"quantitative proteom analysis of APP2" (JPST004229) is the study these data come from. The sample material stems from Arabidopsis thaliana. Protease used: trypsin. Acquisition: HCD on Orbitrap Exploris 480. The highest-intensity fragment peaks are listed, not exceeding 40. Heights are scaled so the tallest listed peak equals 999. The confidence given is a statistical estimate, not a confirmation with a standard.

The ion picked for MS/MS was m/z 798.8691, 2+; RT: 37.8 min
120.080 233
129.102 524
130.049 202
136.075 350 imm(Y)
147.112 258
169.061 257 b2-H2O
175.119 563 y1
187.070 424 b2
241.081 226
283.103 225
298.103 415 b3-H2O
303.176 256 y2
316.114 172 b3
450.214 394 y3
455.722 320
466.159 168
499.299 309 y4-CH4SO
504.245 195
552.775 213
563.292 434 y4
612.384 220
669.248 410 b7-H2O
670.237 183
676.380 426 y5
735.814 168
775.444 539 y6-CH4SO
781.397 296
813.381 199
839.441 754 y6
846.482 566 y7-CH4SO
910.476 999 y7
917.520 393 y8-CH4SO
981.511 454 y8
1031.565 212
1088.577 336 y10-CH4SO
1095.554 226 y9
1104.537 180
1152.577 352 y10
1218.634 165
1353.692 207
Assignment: EGEEGNAAYILM(ox)QR
Conf.: high, 99%
PTMs: oxidation on M12
Elemental formula: C66H105N19O25S
Calculated monoisotopic mass: 1595.7250 Da
Error: -0.8 ppm
Bonds covered: 12 of 13
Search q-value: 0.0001
Measured neutral mass: 1595.724 Da